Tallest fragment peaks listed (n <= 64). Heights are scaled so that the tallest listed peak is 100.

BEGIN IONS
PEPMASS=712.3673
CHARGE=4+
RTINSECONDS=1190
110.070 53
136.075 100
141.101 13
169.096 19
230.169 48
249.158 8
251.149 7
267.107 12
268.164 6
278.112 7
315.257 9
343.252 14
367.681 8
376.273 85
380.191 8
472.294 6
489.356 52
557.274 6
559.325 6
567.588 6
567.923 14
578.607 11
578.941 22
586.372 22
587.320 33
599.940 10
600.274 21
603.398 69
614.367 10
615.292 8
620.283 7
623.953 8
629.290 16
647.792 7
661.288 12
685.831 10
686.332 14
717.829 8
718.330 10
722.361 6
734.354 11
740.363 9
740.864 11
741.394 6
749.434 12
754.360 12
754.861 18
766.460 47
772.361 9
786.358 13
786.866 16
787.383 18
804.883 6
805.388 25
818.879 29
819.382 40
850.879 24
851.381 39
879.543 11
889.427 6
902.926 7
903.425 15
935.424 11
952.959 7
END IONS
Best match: [TMT6plex]-IEDM[Oxidation]AM[Oxidation]MTHLHEPAVLYNLK[TMT6plex] (tentative, 50%); or [TMT6plex]-IEDM[Oxidation]AMM[Oxidation]THLHEPAVLYNLK[TMT6plex] (tentative, 50%)
Precursor neutral mass: 2845.440 Da
What each peak is (top candidate): imm(H) (110.070) | imm(Y) (136.075) | internal-PA-CO (141.101) | internal-PA (169.096) | tag ion (230.169) | internal-HL (251.149) | internal-HE (267.107) | internal-PAV (268.164) | internal-YN (278.112) | a1 (315.257) | b1 (343.252) | y1 (376.273) | internal-LHE (380.191) | b2 (472.294) | y2 (489.356) | a3 (559.325) | b12^3+ (567.588) | y3-NH3 (586.372) | b3 (587.320) | b13^3+ (599.940) | b13^3+ 13C (600.274) | y3 (603.398) | b9^2+ (661.288) | b10^2+ (717.829) | b10^2+ 13C (718.330) | b4 (734.354) | b5-CH4SO (741.394) | y4-NH3 (749.434) | y4 (766.460) | b11^2+ (786.358) | b11^2+ 13C (786.866) | b5-H2O (787.383) | b5 (805.388) | b12^2+ (850.879) | b12^2+ 13C (851.381) | y5 (879.543)

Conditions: Proteins were cut into peptides with trypsin. These are HCD spectra.